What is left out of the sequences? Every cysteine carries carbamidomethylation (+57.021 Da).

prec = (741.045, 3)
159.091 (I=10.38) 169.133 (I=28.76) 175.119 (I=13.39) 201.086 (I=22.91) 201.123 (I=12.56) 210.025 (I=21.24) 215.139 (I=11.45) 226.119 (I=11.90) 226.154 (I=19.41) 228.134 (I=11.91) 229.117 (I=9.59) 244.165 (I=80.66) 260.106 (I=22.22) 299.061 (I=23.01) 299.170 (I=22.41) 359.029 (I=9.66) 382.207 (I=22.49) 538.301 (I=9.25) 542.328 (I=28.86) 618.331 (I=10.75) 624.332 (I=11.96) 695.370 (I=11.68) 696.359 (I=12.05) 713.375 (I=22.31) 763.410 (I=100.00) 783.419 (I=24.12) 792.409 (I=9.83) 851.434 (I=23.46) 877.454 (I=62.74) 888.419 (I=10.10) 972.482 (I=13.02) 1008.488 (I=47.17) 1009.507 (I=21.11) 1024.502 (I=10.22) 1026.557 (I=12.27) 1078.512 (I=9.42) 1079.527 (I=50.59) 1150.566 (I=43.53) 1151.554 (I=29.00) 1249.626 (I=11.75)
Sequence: EAITNIAMQVAAMNPQYISR (secure)
Chemical formula: C95H157N27O30S2 | Share of listed intensity explained: 58% | Neutral mass: 2220.113 Da | Order not shown by the fragments: E1-A2, I3-A7, M8-Q9, P15-Q16, Y17-S19
Ion assignments:
m/z 175.119: y1
m/z 201.086: b2
m/z 201.123: int IS
m/z 215.139: int IT
m/z 226.119: int PQ
m/z 228.134: int NI
m/z 260.106: int MQ
m/z 299.170: int NIA
m/z 382.207: y6++
m/z 538.301: y4
m/z 624.332: b6-H2O
m/z 695.370: b7-H2O
m/z 696.359: b7-NH3
m/z 713.375: b7
m/z 763.410: y6
m/z 877.454: y7
m/z 972.482: b9
m/z 1008.488: y8
m/z 1079.527: y9
m/z 1150.566: y10
m/z 1249.626: y11

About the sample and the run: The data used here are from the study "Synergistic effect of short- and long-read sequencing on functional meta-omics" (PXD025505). Proteins co-extracted from frozen feces (Qiagen AllPrep, APP buffer precipitation); 1 µg run into one SDS gel band, in-gel reduction, alkylation and trypsin digestion; nanoLC-MS/MS with a 120 min gradient on a Q Exactive HF, data-dependent top-10. Conditions of this sample: organism: human gut metagenome; material: feces; clinical group: healthy; extract: protein fraction from sequential DNA/RNA/protein extraction, in-gel tryptic digest. Enzyme used for proteolysis: trypsin. Spectrometer: Q Exactive HF.